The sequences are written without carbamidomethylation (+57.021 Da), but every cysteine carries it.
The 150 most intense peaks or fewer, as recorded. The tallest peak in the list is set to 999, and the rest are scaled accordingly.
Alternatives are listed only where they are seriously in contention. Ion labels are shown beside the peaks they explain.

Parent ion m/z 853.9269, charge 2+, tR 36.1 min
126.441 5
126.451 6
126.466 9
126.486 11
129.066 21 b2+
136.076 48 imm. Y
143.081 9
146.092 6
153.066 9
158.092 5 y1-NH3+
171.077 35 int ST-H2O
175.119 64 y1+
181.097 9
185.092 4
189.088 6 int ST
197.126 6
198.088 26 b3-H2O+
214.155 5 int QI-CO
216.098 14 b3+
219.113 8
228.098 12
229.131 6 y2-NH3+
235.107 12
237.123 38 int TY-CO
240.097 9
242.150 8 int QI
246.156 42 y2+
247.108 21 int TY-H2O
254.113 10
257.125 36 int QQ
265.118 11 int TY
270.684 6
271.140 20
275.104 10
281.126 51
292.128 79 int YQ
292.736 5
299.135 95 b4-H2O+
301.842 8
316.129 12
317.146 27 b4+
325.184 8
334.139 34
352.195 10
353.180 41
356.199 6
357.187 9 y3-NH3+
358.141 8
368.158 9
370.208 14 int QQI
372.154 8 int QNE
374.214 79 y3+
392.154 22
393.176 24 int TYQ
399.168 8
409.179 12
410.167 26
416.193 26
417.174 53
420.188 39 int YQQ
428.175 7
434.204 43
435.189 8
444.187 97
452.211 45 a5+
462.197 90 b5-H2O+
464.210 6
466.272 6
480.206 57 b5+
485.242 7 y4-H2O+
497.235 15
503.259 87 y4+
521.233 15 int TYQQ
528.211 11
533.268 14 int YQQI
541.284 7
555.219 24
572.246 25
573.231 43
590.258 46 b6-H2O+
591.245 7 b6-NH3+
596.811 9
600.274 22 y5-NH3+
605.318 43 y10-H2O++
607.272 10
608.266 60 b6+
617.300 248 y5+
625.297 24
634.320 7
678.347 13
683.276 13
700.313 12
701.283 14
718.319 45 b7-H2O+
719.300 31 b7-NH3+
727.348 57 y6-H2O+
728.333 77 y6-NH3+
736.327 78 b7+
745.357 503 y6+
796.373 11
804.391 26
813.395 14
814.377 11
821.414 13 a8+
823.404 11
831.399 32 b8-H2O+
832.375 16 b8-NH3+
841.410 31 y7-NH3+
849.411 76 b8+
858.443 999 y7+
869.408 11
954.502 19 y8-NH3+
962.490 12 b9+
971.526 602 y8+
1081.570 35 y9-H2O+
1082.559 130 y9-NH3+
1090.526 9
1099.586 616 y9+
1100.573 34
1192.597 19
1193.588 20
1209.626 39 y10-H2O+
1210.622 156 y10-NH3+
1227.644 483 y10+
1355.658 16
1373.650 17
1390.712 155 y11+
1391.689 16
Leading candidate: AGSTYQQIIQNEQAR
Confidence: 0.99
Modified residues: none | Theoretical neutral mass: 1705.8384 Da | Bonds covered: 13 of 14 | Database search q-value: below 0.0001 | Protein match: Probable aspartic-type endopeptidase OPSB (SMACR_00494, A0A8S8ZWZ0) | Protein positions: 51-65 | Taxon: Sordaria macrospora | Measured neutral mass: 1705.839 Da | Stretches of unproven order: A1-G2

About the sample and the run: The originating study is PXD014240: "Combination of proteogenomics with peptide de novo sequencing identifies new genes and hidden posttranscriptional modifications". The sample is from Sordaria macrospora. Experimental condition: strain: R19027 (wild type); genotype: wild type; genome: PRJNA391581; material: mycelium; time: 7 days; medium: BMM liquid medium; method: trypsin digestion, pH 8. Digestion of the proteins employed trypsin.